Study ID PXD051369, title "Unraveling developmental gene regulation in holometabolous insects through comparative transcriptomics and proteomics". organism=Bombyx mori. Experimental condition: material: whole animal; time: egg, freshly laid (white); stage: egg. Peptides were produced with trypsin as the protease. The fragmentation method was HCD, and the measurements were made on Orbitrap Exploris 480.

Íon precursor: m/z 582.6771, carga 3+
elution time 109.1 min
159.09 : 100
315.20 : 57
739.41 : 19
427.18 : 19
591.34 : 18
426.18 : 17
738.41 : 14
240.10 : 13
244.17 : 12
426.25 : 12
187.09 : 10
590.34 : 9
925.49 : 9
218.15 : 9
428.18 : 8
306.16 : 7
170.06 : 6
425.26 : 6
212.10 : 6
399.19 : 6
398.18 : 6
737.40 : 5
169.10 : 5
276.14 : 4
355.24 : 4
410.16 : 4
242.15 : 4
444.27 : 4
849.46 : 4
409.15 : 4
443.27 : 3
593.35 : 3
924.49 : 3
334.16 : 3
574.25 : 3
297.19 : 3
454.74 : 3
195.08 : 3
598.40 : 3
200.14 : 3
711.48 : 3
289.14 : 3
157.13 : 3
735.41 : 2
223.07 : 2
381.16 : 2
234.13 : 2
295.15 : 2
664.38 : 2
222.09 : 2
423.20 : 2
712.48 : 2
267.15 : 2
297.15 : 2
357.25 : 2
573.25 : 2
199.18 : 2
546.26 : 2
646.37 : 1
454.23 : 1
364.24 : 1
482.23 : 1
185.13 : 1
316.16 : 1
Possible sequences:
1) ILHQTAANWLQLLPK 99%
Mass error: +6.1 ppm
Intensity explained: 29%
Bond coverage: 9 of 14
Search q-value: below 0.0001
Neutral mass: 1745.009 Da
Residues the ladder does not order: I1-H3, Q4-T5, Q11-L12, P14-K15
Peak assignments: 159.09 Imm-W, 244.17 y2, 355.24 LQL internal, 849.46 b8, 593.35 b5, 598.40 y5, 711.48 y6, 735.41 b7, 664.38 b6, 357.25 y3, 199.18 a2, 646.37 b6-H2O, 364.24 b3